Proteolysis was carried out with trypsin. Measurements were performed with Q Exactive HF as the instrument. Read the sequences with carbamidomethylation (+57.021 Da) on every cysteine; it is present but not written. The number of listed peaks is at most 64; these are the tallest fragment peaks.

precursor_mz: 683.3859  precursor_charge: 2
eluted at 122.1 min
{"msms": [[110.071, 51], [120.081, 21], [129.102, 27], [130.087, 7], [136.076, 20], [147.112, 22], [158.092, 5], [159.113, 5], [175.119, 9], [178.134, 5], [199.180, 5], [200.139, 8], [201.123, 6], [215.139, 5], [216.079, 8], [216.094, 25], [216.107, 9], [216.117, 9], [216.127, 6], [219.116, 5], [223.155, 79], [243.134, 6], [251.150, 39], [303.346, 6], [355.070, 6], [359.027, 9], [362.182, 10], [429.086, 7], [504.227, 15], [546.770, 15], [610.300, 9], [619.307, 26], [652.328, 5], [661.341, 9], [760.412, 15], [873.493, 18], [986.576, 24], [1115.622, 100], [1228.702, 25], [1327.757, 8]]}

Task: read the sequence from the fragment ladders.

The precursor ion at m/z 683.3859 carries charge 2+, so its neutral mass is 1364.757 Da.

Reading from the C-terminal end, the y series starts at water plus a proton (19.018):
y1 175.119: +156.101 = R
y 661.341: +486.222 = an unread stretch
y 760.412: +99.071 = V
y 873.493: +113.081 = L/I
y 986.576: +113.083 = L/I
y 1115.622: +129.046 = E
y 1228.702: +113.080 = L/I
From: last y ion; to: whole peptide (MH+); difference: 137.06 = H

That gives HLELLV<486.222>R; these steps do not settle the rest. Leu and Ile weigh the same, so both are written L.

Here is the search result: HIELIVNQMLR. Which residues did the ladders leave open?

- NQML: calculated 486.226, observed 486.222
The peptide's calculated mass is 1364.760 Da.

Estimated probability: 99%
Explained peaks: 110.071 (imm(H)), 158.092 (y1-NH3), 175.119 (y1), 215.139 (int. IE-CO), 223.155 (a2), 243.134 (int. IE), 251.150 (b2), 362.182 (b3-H2O), 661.341 (y5), 760.412 (y6), 873.493 (y7), 986.576 (y8), 1115.622 (y9), 1228.702 (y10)